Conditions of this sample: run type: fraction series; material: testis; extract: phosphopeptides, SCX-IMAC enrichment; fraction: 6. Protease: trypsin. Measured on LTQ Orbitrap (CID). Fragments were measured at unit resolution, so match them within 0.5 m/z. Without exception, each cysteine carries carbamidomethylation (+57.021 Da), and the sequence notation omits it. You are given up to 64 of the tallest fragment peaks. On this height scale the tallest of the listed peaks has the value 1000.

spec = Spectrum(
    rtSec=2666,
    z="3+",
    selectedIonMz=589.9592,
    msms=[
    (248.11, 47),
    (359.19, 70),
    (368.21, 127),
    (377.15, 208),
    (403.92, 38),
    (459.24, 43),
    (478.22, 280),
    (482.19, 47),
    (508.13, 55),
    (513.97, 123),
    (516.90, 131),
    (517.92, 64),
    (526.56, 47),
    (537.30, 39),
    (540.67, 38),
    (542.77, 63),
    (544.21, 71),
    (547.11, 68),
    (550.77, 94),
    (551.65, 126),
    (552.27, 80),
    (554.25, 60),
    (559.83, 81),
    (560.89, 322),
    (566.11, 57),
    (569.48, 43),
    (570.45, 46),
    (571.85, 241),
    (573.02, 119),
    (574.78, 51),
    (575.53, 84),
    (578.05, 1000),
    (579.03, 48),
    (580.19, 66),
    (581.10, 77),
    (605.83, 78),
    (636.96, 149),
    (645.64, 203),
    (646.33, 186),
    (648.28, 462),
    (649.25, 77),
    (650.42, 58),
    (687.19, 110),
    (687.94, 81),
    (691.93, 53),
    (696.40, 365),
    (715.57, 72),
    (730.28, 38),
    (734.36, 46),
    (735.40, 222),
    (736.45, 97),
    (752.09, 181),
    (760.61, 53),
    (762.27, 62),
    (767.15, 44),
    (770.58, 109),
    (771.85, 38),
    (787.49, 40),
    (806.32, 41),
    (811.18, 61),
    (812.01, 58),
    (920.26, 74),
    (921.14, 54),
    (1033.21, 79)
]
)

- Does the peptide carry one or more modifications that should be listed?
  None.

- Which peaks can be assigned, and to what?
  248.11 is y2 +TK, 377.15 is y3 +E, 478.22 is y4 +T, 648.28 is y6 +GI, 735.40 is y7 +S, 482.19 is y9²⁺ +DL, 770.58 is y14²⁺, 734.36 is b6, 920.26 is b8 +AD, 560.89 is b10²⁺ +LS, 645.64 is b12²⁺ +GI, 696.40 is b13²⁺ +T, 459.24 is b4-H2O, 551.65 is b10-H2O²⁺, 636.96 is b12-H2O²⁺, 752.09 is b14-H2O²⁺, 649.25 is y6 13C, 736.45 is y7 13C, 921.14 is b8 13C

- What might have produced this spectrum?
  1. EVFTEQADLSGITETK (99%)

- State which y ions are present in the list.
  y2, y3, y4, y6, y7, y9 and y14.